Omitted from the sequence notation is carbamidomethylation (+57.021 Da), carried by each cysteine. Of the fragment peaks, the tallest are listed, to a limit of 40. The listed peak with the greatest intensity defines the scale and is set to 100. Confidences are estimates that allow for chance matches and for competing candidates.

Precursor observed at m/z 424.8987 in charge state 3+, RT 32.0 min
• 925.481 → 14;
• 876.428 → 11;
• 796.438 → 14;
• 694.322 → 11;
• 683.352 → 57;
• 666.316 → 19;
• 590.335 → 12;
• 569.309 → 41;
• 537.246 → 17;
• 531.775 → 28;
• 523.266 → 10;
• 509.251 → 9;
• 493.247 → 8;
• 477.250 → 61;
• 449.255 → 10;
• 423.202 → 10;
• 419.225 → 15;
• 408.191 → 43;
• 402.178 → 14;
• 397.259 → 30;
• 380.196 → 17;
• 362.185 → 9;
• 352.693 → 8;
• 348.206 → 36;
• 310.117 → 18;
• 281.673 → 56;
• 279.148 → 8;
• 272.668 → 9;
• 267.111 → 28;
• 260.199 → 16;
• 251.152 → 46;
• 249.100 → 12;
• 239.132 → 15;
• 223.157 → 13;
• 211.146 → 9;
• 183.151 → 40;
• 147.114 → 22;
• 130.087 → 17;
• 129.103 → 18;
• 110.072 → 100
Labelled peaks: 110.072 = immonium H, 129.103 = y_1-18, 130.087 = y_1-17, 147.114 = y_1, 183.151 = a_2, 211.146 = b_2, 223.157 = internal-LH-28, 239.132 = b_4^2, 249.100 = internal-HE-18, 251.152 = internal-LH, 260.199 = y_2, 267.111 = internal-HE, 310.117 = internal-GDH, 348.206 = b_3, 352.693 = b_6^2, 362.185 = internal-LHE-18, 380.196 = internal-LHE, 397.259 = y_3, 419.225 = prec-17^3, 423.202 = internal-GDHL, 449.255 = a_4, 477.250 = b_4, 523.266 = y_9-17^2, 531.775 = y_9^2, 569.309 = y_5, 590.335 = b_5, 683.352 = y_6, 796.438 = y_7, 876.428 = b_8, 925.481 = y_8
Possible identities:
1. PLHEINGDHLK (0.99)
PTMs: none
Calculated monoisotopic mass: 1271.6622 Da
Bonds covered: 8 of 10
Protein match: Glypican-4 (GPC4, O75487)
Residues: 48-58
Taxon: Homo sapiens
Neutral mass: 1271.674 Da
Order not fixed by the main ion series: P1-L2, G7-D8

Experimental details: Origin (species): Homo sapiens. Fragmentation by HCD.